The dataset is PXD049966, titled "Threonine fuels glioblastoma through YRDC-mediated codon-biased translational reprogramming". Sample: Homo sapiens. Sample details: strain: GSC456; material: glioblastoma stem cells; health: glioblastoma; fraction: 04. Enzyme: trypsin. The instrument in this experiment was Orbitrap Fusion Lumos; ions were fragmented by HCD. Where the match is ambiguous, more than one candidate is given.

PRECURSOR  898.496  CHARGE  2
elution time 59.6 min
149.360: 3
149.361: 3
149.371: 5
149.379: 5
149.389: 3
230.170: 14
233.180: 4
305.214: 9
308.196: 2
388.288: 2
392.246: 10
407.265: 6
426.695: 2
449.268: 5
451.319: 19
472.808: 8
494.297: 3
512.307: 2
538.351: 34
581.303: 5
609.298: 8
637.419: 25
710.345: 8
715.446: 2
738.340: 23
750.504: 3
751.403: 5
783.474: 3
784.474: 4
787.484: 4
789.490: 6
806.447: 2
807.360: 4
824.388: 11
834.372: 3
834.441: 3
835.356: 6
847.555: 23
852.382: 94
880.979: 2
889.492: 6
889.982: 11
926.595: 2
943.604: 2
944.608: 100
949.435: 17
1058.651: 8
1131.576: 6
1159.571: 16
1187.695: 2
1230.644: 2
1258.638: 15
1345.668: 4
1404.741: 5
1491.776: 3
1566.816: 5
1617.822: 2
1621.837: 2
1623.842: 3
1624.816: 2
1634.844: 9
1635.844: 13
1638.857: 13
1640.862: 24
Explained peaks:
- whole tag, 305.21
- int. PPI, 308.20
- b1, 392.25
- int. PPIV, 407.27
- b2, 449.27
- y1, 451.32
- y6²⁺, 472.81
- int. PPIVS, 494.30
- y2, 538.35
- a3, 581.30
- b3, 609.30
- y3, 637.42
- a4, 710.35
- b4, 738.34
- y4, 750.50
- a5, 824.39
- b5-H2O, 834.37
- b5-NH3, 835.36
- y5, 847.56
- b5, 852.38
- prec-H2O²⁺, 889.49
- prec-NH3²⁺, 889.98
- y6-H2O, 926.60
- y6, 944.61
- b6, 949.44
- y7, 1058.65
- a8, 1131.58
- b8, 1159.57
- y8, 1187.70
- a9, 1230.64
- b9, 1258.64
- b10, 1345.67
- y10, 1404.74
Putative peptide: [TMTpro]-SGC[Carbamidomethyl]ENPPIVSK[TMTpro]
ID confidence: almost certain, 99%
Other possibilities: none found
Modifications: a TMTpro tag on the N-terminus, carbamidomethylation on C3 and a TMTpro tag on K11 | Elemental formula: C65[13C]14H132N16[15N]4O24S | Matched intensity: 76% | Cleavages seen: 10 of 10 | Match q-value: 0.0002 | Organism: Homo sapiens | Observed mass: 1794.977 Da | Order not fixed by the main ion series: none